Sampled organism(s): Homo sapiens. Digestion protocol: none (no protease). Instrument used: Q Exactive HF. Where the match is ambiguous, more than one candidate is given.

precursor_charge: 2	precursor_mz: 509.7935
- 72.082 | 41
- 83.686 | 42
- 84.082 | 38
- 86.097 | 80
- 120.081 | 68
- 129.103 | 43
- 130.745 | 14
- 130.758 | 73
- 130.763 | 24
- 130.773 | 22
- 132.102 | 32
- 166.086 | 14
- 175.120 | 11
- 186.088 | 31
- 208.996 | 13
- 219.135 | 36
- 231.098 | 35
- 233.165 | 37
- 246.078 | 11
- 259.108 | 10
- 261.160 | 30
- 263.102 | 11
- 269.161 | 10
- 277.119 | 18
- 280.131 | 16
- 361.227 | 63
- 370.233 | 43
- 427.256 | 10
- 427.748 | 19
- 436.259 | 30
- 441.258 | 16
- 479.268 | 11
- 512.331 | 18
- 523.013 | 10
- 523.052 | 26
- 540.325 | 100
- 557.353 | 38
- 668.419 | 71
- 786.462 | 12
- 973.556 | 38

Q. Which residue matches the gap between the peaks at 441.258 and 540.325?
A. gap=99.067; residue=valine (V); residue mass=99.068

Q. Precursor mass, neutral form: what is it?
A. 1017.572 Da [(m/z − 1.00728) × 2].

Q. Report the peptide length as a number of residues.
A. The peptide is 9 residues long.

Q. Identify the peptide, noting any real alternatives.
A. GRNIVKANF
Reliability: 0.99

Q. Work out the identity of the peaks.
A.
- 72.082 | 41 immonium V
- 83.686 | 42 ?
- 84.082 | 38 immonium K-NH3
- 86.097 | 80 immonium L/I
- 120.081 | 68 immonium F
- 129.103 | 43 ?
- 130.745 | 14 ?
- 130.758 | 73 ?
- 130.763 | 24 ?
- 130.773 | 22 ?
- 132.102 | 32 ?
- 166.086 | 14 y1
- 175.120 | 11 ?
- 186.088 | 31 internal AN
- 208.996 | 13 ?
- 219.135 | 36 ?
- 231.098 | 35 ?
- 233.165 | 37 ?
- 246.078 | 11 ?
- 259.108 | 10 ?
- 261.160 | 30 ?
- 263.102 | 11 y2-NH3
- 269.161 | 10 ?
- 277.119 | 18 ?
- 280.131 | 16 y2
- 361.227 | 63 b7-H2O++
- 370.233 | 43 b7++
- 427.256 | 10 b8++
- 427.748 | 19 ?
- 436.259 | 30 ?
- 441.258 | 16 b4
- 479.268 | 11 y4
- 512.331 | 18 a5
- 523.013 | 10 ?
- 523.052 | 26 ?
- 540.325 | 100 b5
- 557.353 | 38 ?
- 668.419 | 71 b6
- 786.462 | 12 ?
- 973.556 | 38 ?

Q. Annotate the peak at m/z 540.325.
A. The ion observed at m/z 540.325 is b5. It represents the first 5 residues (GRNIV), charge 1+.

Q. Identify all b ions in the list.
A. b4, b5, b6, b7 and b8.